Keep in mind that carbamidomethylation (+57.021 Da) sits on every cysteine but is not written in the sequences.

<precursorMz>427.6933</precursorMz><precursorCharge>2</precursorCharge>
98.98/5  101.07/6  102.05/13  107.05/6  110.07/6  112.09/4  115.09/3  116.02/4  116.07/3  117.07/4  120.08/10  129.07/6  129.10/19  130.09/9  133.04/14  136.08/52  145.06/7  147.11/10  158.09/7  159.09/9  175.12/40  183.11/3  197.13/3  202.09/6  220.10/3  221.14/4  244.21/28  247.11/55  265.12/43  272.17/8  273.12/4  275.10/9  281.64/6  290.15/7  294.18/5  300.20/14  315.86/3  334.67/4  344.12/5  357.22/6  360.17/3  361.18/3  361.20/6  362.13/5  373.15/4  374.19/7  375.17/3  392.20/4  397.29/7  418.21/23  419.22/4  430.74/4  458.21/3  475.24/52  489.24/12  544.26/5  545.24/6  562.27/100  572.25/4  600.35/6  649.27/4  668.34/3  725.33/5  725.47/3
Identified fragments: y1 at 175.12; y2 at 361.20; y4 at 475.24; y5 at 562.27; y5(2+) at 281.64; y6 at 725.33; y1-NH3 at 158.09; y4-NH3 at 458.21; y5-H2O at 544.26; y5-NH3 at 545.24; b2-H2O at 275.10; b3-H2O at 362.13; a1 at 102.05; a2 at 265.12; SG-CO internal at 117.07; SG internal at 145.06; imm R-NH3 at 112.09; imm Y at 136.08; imm W at 159.09
Leading candidate: EYSGGWR [firm, 99%]
Matched intensity: 51%
Bond coverage: 5 of 6
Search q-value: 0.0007
Protein: ATP-binding cassette protein, putative (EHI_047760, B1N459)
Location: 256-262
Taxon: Entamoeba histolytica
Order not shown by the fragments: none

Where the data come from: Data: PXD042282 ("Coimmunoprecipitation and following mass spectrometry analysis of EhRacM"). The sample originates from Entamoeba histolytica HM-1:IMSS. The digestion used trypsin. The experiment used Orbitrap Fusion Lumos as its mass spectrometer.